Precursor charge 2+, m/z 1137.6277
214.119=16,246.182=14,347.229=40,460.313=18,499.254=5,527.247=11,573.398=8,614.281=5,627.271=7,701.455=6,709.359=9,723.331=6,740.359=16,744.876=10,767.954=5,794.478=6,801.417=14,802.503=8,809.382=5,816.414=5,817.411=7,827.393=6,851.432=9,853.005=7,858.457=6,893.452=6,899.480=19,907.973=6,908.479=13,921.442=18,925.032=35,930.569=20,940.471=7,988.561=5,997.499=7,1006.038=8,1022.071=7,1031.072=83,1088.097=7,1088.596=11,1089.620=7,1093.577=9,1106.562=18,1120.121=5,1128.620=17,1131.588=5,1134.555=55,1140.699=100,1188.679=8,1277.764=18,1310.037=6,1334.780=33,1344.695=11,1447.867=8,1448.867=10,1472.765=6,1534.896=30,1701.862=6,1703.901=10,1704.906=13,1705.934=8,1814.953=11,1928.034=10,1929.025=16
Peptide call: VNPN(+0.98)GSGISLGHPIGATGALITVK
Est. probability: 0.98
Molecular formula: C100H168N28O32
Precursor mass error: +1.3 ppm
Organism: Cupriavidus necator
Order not shown by the fragments: P3-N4, G5-S6, P13-I14, G15-A16, G18-A19, V23-K24
Peaks accounted for:
214.119=16 (b2),246.182=14 (y2),347.229=40 (y3),460.313=18 (y4),499.254=5 (?),527.247=11 (internal PN(+0.98)GSGI),573.398=8 (y5),614.281=5 (?),627.271=7 (b7),701.455=6 (y7),709.359=9 (?),723.331=6 (b8-NH3),740.359=16 (b8),744.876=10 (?),767.954=5 (y16^2+),794.478=6 (?),801.417=14 (?),802.503=8 (y8),809.382=5 (b9-H2O),816.414=5 (?),817.411=7 (?),827.393=6 (b9),851.432=9 (b19^2+),853.005=7 (y18^2+),858.457=6 (?),893.452=6 (?),899.480=19 (?),907.973=6 (b20^2+),908.479=13 (b20^2+ isotope),921.442=18 (?),925.032=35 (y20^2+),930.569=20 (y10),940.471=7 (b10),988.561=5 (?),997.499=7 (b11),1006.038=8 (b22-H2O^2+),1022.071=7 (y22-H2O^2+),1031.072=83 (y22^2+),1088.097=7 (y23^2+),1088.596=11 (y23^2+ isotope),1089.620=7 (?),1093.577=9 (?),1106.562=18 (a12),1120.121=5 (?),1128.620=17 (parent-H2O^2+),1131.588=5 (?),1134.555=55 (b12),1140.699=100 (y12),1188.679=8 (?),1277.764=18 (y13),1310.037=6 (?),1334.780=33 (y14),1344.695=11 (b14),1447.867=8 (y15),1448.867=10 (y15 isotope),1472.765=6 (b16),1534.896=30 (y16),1701.862=6 (b19),1703.901=10 (?),1704.906=13 (?),1705.934=8 (?),1814.953=11 (b20),1928.034=10 (b21),1929.025=16 (b21 isotope)

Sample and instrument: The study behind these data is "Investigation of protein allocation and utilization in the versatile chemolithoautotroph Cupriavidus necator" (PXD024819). The sample was prepared from Cupriavidus necator H16. Sample conditions: strain: H16 (DSM 428); genome: GCA_000009285.2; material: whole cells; setting: chemostat steady state; medium: minimal medium, ammonium limitation (fructose carbon source); dilution rate: 0.25 per hour. Peptides were produced with trypsin as the protease. Instrument and fragmentation method: Q Exactive HF, HCD.